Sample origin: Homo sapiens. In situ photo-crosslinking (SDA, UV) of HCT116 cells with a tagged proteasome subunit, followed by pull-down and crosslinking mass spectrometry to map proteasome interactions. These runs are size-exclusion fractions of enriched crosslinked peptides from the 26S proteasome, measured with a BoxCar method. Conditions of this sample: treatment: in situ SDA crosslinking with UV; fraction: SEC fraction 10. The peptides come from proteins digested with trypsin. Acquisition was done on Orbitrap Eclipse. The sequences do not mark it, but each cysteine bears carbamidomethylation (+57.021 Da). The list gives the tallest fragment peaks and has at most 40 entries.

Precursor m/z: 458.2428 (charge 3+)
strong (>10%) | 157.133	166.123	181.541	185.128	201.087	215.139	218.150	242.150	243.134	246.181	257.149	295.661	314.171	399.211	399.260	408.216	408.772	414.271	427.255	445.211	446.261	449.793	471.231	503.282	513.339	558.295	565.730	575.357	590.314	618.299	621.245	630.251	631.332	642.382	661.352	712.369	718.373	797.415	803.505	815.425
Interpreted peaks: {"157.133": "a2", "185.128": "b2", "201.087": "internal AE", "215.139": "internal EL-CO", "243.134": "internal EL", "246.181": "y2", "295.661": "y6^2", "314.171": "b3", "399.211": "y9-H2O^2", "399.260": "a4", "408.216": "y9^2", "427.255": "b4", "445.211": "internal AELM", "446.261": "y4", "503.282": "y5", "558.295": "b5", "590.314": "y6", "661.352": "y7", "712.369": "b7", "718.373": "y8", "797.415": "y9-H2O", "815.425": "y9"}
First choice: IAELMPGASGAEVK (0.99)
PTMs: none
Chemical formula: C59H101N15O20S
Intensity explained: 62%
Bonds covered: 10 of 13
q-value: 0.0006
Source protein: 26S proteasome regulatory subunit 8 (PSMC5, P62195)
Measured neutral mass: 1371.707 Da
Order taken from the database: I1-A2, A11-E12, V13-K14